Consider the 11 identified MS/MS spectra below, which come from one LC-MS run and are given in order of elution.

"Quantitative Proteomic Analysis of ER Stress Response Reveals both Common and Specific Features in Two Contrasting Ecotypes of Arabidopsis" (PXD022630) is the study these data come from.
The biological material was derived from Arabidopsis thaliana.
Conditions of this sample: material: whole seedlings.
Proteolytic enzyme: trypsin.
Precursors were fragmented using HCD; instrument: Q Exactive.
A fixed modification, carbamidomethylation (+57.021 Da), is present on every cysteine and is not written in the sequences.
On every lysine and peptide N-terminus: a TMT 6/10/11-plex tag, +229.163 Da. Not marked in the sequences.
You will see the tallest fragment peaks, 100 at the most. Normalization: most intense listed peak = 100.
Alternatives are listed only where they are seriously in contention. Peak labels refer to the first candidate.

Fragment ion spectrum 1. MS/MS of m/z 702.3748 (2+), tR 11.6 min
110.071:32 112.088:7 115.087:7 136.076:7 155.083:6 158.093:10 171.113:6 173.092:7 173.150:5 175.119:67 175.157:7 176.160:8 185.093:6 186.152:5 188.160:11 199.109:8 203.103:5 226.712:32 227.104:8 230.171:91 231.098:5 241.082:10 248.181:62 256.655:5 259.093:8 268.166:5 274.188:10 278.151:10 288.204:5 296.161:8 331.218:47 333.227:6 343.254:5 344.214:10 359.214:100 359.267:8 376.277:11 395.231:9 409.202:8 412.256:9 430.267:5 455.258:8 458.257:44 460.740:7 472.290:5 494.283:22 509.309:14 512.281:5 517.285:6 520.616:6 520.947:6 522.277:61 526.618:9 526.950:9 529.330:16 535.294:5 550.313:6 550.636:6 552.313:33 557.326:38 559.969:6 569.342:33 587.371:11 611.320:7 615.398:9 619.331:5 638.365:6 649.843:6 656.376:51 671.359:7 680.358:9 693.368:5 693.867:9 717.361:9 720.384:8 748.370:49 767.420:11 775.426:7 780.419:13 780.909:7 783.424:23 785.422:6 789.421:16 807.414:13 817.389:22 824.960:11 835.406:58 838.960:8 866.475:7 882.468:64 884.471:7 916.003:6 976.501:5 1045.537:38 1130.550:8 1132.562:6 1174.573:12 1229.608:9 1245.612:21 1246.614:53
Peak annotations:
imm(R-NH3): 112.088
imm(Y): 136.076
y1-NH3: 158.093
int(PT-CO): 171.113
y1: 175.119
int(SP): 185.093
int(PT): 199.109
int(PE): 227.104
intact tag: 230.171
y2: 274.188
int(PPT-H2O): 278.151
int(PPT): 296.161
a1: 331.218
b1: 359.214
int(PPTV): 395.231
y4-NH3: 455.258
y4: 472.290
a2: 494.283
b2: 522.277
y5-NH3: 552.313
y5: 569.342
b3: 619.331
y6-H2O: 638.365
y6: 656.376
prec-H2O^2: 693.368
prec-NH3^2: 693.867
a4: 720.384
b4: 748.370
y7: 785.422
a5: 807.414
b5-H2O: 817.389
b5: 835.406
y8: 882.468
y9: 1045.537
b8: 1130.550
Best match: EYPESPPTVR
Chance of being right: 90%
Precursor mass error: +3.9 ppm | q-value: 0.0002 | Stretches of unproven order: P7-T8

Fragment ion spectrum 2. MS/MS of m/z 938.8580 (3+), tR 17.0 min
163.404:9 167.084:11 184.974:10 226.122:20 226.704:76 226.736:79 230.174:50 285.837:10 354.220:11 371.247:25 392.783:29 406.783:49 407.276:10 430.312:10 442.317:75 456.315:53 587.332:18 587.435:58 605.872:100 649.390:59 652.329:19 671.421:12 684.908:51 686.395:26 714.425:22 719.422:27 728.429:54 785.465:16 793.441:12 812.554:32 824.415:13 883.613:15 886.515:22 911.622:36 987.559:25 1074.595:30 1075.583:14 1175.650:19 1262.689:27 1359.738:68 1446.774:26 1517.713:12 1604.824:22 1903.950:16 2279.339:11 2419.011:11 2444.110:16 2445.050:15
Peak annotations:
int(PQ): 226.122
intact tag: 230.174
y3-NH3: 354.220
y3: 371.247
b3^2: 406.783
b4^2: 456.315
y5: 587.332
b1: 587.435
b7^2: 605.872
b8^2: 649.390
b9^2: 684.908
y6: 686.395
b10-H2O^2: 719.422
b10^2: 728.429
y7: 785.465
b3: 812.554
y8: 886.515
b4: 911.622
y9: 987.559
y10: 1074.595
y10 iso1: 1075.583
y11: 1175.650
y12: 1262.689
y13: 1359.738
y14: 1446.774
y16: 1604.824
y19: 1903.950
Best match: KPQVPSDSASPSTSTTVVSEPVR
Chance of being right: 99%
Precursor mass error: +12.3 ppm | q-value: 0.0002 | Stretches of unproven order: P2-Q3, P5-D7, S19-E20, P21-R23

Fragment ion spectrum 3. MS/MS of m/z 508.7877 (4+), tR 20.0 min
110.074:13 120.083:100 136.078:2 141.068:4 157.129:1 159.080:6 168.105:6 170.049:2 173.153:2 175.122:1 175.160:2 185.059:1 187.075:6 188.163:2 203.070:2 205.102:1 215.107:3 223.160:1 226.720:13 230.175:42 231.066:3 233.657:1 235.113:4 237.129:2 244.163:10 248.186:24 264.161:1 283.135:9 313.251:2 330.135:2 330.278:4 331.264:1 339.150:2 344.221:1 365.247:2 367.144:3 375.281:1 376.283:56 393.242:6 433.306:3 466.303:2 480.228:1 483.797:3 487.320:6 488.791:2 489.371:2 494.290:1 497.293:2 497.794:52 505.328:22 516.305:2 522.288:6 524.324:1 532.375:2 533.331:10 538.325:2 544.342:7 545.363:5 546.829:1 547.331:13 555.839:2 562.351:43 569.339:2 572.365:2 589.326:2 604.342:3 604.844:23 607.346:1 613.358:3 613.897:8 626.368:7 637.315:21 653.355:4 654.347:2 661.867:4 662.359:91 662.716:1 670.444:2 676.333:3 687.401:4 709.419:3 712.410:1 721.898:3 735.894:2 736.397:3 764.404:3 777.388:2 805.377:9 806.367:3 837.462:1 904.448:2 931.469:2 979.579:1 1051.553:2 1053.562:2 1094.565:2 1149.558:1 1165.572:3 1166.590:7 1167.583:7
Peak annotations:
imm(F): 120.083
imm(Y): 136.078
int(GE-CO): 159.080
int(GE): 187.075
int(DD-CO): 203.070
int(FG): 205.102
int(VD): 215.107
intact tag: 230.175
int(DD): 231.066
y2-H2O^2: 244.163
int(VDD): 330.135
a1: 365.247
y1: 376.283
b1: 393.242
y2-H2O: 487.320
b4-H2O^2: 488.791
a2: 494.290
b4^2: 497.794
y2: 505.328
b2: 522.288
b5-H2O^2: 538.325
y3-H2O: 544.342
b5^2: 547.331
y3: 562.351
int(DKV): 572.365
b6^2: 604.844
b3: 637.315
b7-H2O^2: 653.355
b7^2: 662.359
int(DKVD): 687.401
y4: 709.419
b8^2: 735.894
b8^2 iso1: 736.397
b9^2: 764.404
Best match: YEDKVDDFGEK
Chance of being right: 99%
Precursor mass error: +22.0 ppm | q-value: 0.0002 | Stretches of unproven order: none

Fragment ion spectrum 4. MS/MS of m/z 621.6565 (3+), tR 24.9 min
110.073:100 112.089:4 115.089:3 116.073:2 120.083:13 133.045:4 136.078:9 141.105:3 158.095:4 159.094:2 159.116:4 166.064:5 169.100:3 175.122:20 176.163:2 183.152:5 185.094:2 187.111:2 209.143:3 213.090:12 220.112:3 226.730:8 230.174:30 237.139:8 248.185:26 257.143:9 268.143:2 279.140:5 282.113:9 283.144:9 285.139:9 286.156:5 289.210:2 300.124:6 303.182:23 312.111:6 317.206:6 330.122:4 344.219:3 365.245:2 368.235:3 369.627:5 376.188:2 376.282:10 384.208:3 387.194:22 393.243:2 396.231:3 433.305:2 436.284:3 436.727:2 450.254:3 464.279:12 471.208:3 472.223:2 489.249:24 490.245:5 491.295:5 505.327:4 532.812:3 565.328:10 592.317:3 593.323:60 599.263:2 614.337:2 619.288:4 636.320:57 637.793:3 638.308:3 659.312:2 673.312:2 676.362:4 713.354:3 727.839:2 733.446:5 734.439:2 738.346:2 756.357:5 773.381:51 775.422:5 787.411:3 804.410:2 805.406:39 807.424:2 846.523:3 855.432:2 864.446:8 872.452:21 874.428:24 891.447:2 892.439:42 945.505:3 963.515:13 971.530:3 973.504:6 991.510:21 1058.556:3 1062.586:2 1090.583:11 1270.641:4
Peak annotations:
imm(H): 110.073
imm(R-NH3): 112.089
imm(F): 120.083
y1-NH3: 158.095
int(SV-CO): 159.116
int(SV-H2O): 169.100
y1: 175.122
int(PD-CO): 185.094
int(SV): 187.111
int(VH-CO): 209.143
int(PD): 213.090
intact tag: 230.174
int(VH): 237.139
int(HF-CO): 257.143
int(PDS-H2O): 282.113
int(HF): 285.139
y2-NH3: 286.156
a1: 289.210
int(PDS): 300.124
y2: 303.182
b1: 317.206
int(VHF): 384.208
y6^2: 387.194
a2: 436.284
y7^2: 436.727
b2: 464.279
int(HFGE): 471.208
y4-NH3: 472.223
y4: 489.249
y4 iso1: 490.245
a3: 565.328
b3: 593.323
y5-NH3: 619.288
y5: 636.320
y6-NH3: 756.357
y6: 773.381
b5: 805.406
y7-NH3: 855.432
a6: 864.446
y7: 872.452
b6-H2O: 874.428
b6: 892.439
a7: 963.515
y8: 971.530
b7-H2O: 973.504
b7: 991.510
y9: 1058.556
a8: 1062.586
b8: 1090.583
y11: 1270.641
Best match: SFEPDSVVHFGEQR
Chance of being right: 99%
Precursor mass error: +16.9 ppm | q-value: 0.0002 | Stretches of unproven order: P4-D5, G11-E12

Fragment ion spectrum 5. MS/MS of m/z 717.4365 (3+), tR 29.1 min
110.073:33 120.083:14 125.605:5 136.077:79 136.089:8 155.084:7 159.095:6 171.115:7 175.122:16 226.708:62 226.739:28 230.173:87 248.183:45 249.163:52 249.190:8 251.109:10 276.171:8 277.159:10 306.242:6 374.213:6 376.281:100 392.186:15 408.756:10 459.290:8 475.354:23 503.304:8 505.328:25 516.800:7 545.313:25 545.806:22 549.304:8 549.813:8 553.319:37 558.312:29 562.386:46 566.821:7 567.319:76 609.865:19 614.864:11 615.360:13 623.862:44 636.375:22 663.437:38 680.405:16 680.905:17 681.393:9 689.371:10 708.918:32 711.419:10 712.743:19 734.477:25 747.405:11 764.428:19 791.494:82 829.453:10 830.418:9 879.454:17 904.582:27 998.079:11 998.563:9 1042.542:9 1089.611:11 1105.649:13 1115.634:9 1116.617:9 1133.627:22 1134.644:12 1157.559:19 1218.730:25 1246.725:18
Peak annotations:
imm(F): 120.083
int(IG): 171.115
intact tag: 230.173
y1: 376.281
y2: 475.354
b7^2: 516.800
b8-H2O^2: 558.312
y3: 562.386
b8^2: 567.319
b9-H2O^2: 614.864
b9-NH3^2: 615.360
b9^2: 623.862
y4: 663.437
b10^2: 680.405
b10^2 iso1: 680.905
b11^2: 708.918
y5: 734.477
y6: 791.494
y7: 904.582
a8: 1105.649
b8-H2O: 1115.634
b8-NH3: 1116.617
b8: 1133.627
b8 iso1: 1134.644
a9: 1218.730
b9: 1246.725
Best match: DRPFVTSTIIGATSVK
Chance of being right: 99%
Precursor mass error: +16.9 ppm | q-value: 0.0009 | Stretches of unproven order: D1-S7

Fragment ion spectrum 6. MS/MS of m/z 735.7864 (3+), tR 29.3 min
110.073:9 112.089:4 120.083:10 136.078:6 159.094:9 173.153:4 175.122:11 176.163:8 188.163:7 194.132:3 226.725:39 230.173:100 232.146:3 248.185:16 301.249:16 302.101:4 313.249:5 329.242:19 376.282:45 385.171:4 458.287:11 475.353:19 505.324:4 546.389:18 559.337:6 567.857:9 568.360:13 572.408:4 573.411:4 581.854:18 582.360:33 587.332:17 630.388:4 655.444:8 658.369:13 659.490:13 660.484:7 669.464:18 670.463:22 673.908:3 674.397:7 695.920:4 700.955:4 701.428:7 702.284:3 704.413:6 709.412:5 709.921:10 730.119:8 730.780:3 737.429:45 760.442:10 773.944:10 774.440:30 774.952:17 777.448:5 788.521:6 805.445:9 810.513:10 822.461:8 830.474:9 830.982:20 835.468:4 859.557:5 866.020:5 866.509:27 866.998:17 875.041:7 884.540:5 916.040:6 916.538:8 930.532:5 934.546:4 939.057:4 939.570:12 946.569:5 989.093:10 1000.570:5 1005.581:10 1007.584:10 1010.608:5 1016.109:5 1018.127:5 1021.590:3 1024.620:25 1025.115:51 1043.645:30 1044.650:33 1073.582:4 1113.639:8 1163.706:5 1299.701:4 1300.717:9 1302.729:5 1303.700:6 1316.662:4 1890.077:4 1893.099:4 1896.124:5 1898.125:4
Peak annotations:
imm(F): 120.083
intact tag: 230.173
a1: 301.249
b1: 329.242
y1: 376.282
b2: 458.287
y2: 475.353
y3: 546.389
a3: 559.337
b6^2: 581.854
b3: 587.332
b7^2: 630.388
b4: 658.369
y4: 659.490
y4 iso1: 660.484
b8^2: 673.908
y9^2: 700.955
b9^2: 709.412
prec-NH3^3: 730.119
b10^2: 773.944
a5: 777.448
y5: 788.521
b5: 805.445
b11^2: 830.474
y6: 859.557
b12^2: 866.020
y13-NH3^2: 930.532
y13^2: 939.057
y8: 1043.645
y8 iso1: 1044.650
Best match: VEEAFKPSAELAVK
Chance of being right: 99%
Precursor mass error: +15.8 ppm | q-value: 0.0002 | Stretches of unproven order: none

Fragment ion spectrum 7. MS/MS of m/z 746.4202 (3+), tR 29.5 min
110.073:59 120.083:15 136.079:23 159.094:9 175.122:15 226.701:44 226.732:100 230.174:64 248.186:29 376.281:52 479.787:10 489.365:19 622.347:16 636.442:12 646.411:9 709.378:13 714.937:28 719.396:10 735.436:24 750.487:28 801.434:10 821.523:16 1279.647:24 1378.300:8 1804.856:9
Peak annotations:
imm(H): 110.073
imm(F): 120.083
imm(Y): 136.079
intact tag: 230.174
y1: 376.281
y6^2: 479.787
y2: 489.365
b3: 622.347
y3: 636.442
b4: 735.436
y4: 750.487
y5: 821.523
b9: 1279.647
Best match: TYQLLNSDDHANFLK
Chance of being right: 99%
Precursor mass error: +22.1 ppm | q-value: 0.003 | Stretches of unproven order: T1-Q3, L5-D9

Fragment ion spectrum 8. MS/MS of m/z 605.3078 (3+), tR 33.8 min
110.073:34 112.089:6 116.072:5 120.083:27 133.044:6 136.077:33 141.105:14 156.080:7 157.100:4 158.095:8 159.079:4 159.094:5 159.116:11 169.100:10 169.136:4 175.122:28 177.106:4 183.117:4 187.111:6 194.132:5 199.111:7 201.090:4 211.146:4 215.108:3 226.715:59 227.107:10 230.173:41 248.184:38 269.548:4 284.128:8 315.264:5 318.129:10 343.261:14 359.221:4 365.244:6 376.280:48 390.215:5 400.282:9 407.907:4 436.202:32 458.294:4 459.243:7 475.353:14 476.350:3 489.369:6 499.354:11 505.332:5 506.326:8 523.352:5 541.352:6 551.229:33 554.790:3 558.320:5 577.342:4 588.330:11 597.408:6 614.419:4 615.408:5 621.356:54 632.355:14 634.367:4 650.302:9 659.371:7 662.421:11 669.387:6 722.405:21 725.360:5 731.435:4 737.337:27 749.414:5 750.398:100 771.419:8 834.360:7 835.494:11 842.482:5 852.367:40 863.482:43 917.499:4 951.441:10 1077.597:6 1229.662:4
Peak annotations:
imm(R-NH3): 112.089
imm(C(cam)): 133.044
imm(Y): 136.077
y1-NH3: 158.095
int(SV-CO): 159.116
int(SV-H2O): 169.100
y1: 175.122
int(SV): 187.111
int(VD): 215.108
intact tag: 230.173
a1: 315.264
y2-NH3: 318.129
b1: 343.261
y3: 436.202
b2: 506.326
y4: 551.229
b3: 621.356
y5: 650.302
a4: 722.405
y6: 737.337
b4: 750.398
y7-H2O: 834.360
a5: 835.494
y7: 852.367
b5: 863.482
y8: 951.441
b7: 1077.597
Best match: LYDELVDSVDTCR
Chance of being right: 99%
Precursor mass error: +13.7 ppm | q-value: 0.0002 | Stretches of unproven order: T11-C12

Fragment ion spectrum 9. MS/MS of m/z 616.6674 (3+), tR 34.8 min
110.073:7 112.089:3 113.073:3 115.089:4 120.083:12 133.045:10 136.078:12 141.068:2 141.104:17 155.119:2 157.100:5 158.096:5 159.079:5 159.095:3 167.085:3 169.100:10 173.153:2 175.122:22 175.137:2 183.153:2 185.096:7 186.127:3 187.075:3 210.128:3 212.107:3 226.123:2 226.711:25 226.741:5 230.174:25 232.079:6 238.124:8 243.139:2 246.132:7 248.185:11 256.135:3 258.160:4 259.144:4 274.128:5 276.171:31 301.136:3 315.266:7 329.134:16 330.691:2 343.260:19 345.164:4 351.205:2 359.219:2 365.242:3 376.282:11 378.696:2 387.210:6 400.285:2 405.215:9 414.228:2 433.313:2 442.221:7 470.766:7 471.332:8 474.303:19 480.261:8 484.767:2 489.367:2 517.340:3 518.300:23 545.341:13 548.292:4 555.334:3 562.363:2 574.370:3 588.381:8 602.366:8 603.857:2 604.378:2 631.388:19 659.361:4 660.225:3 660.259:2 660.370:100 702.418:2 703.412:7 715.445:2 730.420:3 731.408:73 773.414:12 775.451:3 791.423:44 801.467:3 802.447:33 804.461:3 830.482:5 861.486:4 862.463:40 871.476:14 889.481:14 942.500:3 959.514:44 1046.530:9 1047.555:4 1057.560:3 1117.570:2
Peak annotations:
imm(R-NH3): 112.089
imm(C(cam)): 133.045
int(AS-H2O): 141.068
int(PA-CO): 141.104
int(SP-CO): 157.100
y1-NH3: 158.096
int(AS): 159.079
int(SP-H2O): 167.085
int(PA): 169.100
y1: 175.122
int(SP): 185.096
int(AD): 187.075
intact tag: 230.174
int(AC): 232.079
int(ASP-H2O): 238.124
int(LE): 243.139
int(CI-CO): 246.132
int(ASP): 256.135
y2-H2O: 258.160
y2-NH3: 259.144
int(CI): 274.128
y2: 276.171
a1: 315.266
int(PAC): 329.134
b1: 343.260
int(ACI): 345.164
y3-H2O: 387.210
y3: 405.215
int(PACI): 442.221
b2: 474.303
y8^2: 480.261
a3: 517.340
y4: 518.300
b3: 545.341
y5: 631.388
b4: 660.370
a5: 703.412
b5: 731.408
y6-H2O: 773.414
y6: 791.423
b6: 802.447
a7: 861.486
y7: 862.463
b7-H2O: 871.476
b7: 889.481
y8: 959.514
Best match: LMADAASPACILETR
Chance of being right: 99%
Precursor mass error: +17.3 ppm | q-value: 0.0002 | Stretches of unproven order: none

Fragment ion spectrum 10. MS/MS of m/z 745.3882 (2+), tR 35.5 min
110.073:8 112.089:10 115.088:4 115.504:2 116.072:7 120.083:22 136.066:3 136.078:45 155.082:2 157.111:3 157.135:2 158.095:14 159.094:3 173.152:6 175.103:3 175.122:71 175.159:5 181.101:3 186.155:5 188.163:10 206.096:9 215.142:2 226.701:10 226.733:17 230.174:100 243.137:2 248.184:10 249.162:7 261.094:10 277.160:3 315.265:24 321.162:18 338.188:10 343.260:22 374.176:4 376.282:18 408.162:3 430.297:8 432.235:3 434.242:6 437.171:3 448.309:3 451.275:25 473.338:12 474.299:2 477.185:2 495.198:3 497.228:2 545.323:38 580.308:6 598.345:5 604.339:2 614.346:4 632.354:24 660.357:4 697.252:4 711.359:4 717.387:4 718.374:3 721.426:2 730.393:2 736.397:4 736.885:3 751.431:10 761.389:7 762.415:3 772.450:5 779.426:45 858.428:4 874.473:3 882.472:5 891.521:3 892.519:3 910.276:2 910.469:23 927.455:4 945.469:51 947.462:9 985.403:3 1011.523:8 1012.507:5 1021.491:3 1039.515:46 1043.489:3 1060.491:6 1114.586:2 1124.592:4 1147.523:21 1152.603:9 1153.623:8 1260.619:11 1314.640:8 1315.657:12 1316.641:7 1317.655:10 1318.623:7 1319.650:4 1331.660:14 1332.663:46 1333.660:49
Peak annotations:
imm(R-NH3): 112.089
imm(F): 120.083
imm(Y): 136.078
y1-H2O: 157.111
y1-NH3: 158.095
y1: 175.122
int(EL-CO): 215.142
intact tag: 230.174
int(EL): 243.137
int(LY-CO): 249.162
int(ME): 261.094
int(LY): 277.160
a1: 315.265
y2-NH3: 321.162
y2: 338.188
b1: 343.260
int(MEL): 374.176
int(FME): 408.162
b2: 430.297
y3-NH3: 434.242
int(SDSF): 437.171
y3: 451.275
int(SFME): 495.198
b3: 545.323
b4-H2O: 614.346
b4: 632.354
y5: 711.359
prec-H2O^2: 736.397
prec-NH3^2: 736.885
a5: 751.431
b5: 779.426
y6: 858.428
a6: 882.472
b6: 910.469
y7-H2O: 927.455
y7: 945.469
a7: 1011.523
b7-H2O: 1021.491
b7: 1039.515
y8: 1060.491
a8: 1124.592
y9: 1147.523
b8: 1152.603
b8 iso1: 1153.623
b9: 1315.657
b9 iso1: 1316.641
b9 iso2: 1317.655
Best match: LSDSFMELYR
Chance of being right: 99%
Precursor mass error: +8.9 ppm | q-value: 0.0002 | Stretches of unproven order: none

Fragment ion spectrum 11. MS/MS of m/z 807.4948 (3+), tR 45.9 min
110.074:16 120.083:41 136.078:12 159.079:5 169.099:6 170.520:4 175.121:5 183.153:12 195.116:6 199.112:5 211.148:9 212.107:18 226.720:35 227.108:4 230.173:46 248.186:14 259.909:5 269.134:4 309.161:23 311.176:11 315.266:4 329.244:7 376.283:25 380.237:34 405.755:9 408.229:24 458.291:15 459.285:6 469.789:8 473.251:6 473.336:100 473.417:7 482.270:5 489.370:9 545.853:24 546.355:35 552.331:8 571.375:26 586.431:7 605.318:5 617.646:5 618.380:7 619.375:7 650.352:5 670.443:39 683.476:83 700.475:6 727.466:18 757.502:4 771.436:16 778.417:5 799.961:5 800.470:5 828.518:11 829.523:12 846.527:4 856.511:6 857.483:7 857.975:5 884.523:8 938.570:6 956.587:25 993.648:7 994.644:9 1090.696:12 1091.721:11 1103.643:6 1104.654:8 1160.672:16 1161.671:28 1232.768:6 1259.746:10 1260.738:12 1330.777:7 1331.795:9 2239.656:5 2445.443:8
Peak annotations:
imm(F): 120.083
int(GT): 159.079
int(AP): 169.099
int(PL-CO): 183.153
int(PP): 195.116
int(PL): 211.148
int(PN): 212.107
intact tag: 230.173
int(PPN): 309.161
int(PNV): 311.176
b1: 329.244
y1: 376.283
int(PPNV): 408.229
b2: 458.291
y2: 473.336
y8^2: 545.853
b3: 571.375
y3: 586.431
int(PPNVPL): 618.380
b4: 670.443
y4: 683.476
b5: 727.466
b6: 828.518
b6 iso1: 829.523
b7-H2O: 938.570
b7: 956.587
y7: 993.648
y8: 1090.696
b8: 1103.643
b9: 1160.672
b10: 1259.746
b10 iso1: 1260.738
b11: 1330.777
b11 iso1: 1331.795
Best match: VELVGTQFGVAPPNVPLPK
Chance of being right: 99%
Precursor mass error: +15.7 ppm | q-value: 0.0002 | Stretches of unproven order: P13-V15